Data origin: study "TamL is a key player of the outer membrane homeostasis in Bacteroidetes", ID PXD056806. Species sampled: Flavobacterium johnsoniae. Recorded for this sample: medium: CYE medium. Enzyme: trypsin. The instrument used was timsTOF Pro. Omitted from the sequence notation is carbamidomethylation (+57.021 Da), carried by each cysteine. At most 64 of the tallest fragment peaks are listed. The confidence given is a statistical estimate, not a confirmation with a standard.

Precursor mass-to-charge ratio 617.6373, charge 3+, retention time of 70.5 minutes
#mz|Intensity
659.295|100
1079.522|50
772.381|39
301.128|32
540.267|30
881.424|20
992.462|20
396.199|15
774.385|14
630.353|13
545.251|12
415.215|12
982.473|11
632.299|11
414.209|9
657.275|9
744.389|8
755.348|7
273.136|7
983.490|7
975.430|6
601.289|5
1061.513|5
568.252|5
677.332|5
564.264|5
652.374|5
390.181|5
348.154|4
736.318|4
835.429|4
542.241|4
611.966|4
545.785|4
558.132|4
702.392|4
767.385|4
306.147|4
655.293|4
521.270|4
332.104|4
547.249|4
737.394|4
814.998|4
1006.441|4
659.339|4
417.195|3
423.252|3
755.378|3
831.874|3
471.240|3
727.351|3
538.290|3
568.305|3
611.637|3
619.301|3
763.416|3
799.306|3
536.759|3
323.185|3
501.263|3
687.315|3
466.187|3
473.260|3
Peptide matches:
1) HYLMNIPTN(+0.98)DIDLYK (70%)
Observed mass: 1849.890 Da
Peaks accounted for:
- a2+, 273.136
- b2+, 301.128
- b3-H2O+, 396.199
- b3+, 414.209
- y3+, 423.252
- y4-NH3+, 521.270
- y4+, 538.290
- y9++, 540.267
- int PTN(+0.98)DI, 542.241
- b4+, 545.251
- parent-H2O+++, 611.637
- parent-NH3+++, 611.966
- int PTN(+0.98)DID, 657.275
- b5+, 659.295
- a6+, 744.389
- b6-NH3+, 755.348
- y13-NH3++, 767.385
- b6+, 772.381
- y7+, 881.424
- y8+, 982.473
- y9-H2O+, 1061.513
- y9+, 1079.522